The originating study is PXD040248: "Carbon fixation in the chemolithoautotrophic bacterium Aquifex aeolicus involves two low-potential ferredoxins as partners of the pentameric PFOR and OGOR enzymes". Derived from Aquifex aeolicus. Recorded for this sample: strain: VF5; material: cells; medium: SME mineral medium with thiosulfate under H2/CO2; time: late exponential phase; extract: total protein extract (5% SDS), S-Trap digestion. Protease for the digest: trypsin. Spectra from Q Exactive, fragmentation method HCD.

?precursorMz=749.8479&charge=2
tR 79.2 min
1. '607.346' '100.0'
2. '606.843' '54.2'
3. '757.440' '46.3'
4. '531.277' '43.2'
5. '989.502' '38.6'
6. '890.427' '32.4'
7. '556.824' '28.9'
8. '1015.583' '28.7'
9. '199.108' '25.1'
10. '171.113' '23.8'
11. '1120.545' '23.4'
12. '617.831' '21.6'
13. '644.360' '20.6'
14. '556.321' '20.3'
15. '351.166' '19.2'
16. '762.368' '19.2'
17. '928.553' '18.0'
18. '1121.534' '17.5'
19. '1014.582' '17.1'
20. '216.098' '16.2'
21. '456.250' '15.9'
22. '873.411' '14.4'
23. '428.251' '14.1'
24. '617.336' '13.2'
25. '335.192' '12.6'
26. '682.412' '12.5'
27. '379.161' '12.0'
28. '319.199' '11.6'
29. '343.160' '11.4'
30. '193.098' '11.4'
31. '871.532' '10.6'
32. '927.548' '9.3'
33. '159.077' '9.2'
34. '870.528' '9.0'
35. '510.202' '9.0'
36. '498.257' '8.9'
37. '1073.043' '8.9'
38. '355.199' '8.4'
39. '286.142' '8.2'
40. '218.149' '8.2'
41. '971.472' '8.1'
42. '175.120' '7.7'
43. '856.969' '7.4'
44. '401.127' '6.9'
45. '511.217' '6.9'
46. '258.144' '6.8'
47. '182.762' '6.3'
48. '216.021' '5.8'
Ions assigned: y8 = 989.502, y7 = 890.427, y9 = 1120.545, a4 = 351.166, y6 = 762.368, b3 = 216.098, y3 = 335.192, b4 = 379.161, b2 = 159.077, b5 = 510.202, y4 = 498.257
Possible sequences:
1. TGGYMVQTYYTSK | 99%
Modifications: none
Calculated mass: 1497.6810 Da
Mass error: +0.2 ppm
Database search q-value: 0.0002
From protein: Propionate--CoA ligase (acs, O67872)
Taxon: Aquifex aeolicus
Cleavage: one end was not made by the enzyme
Order not shown by the fragments: T1-G2, T8-Y9, T11-K13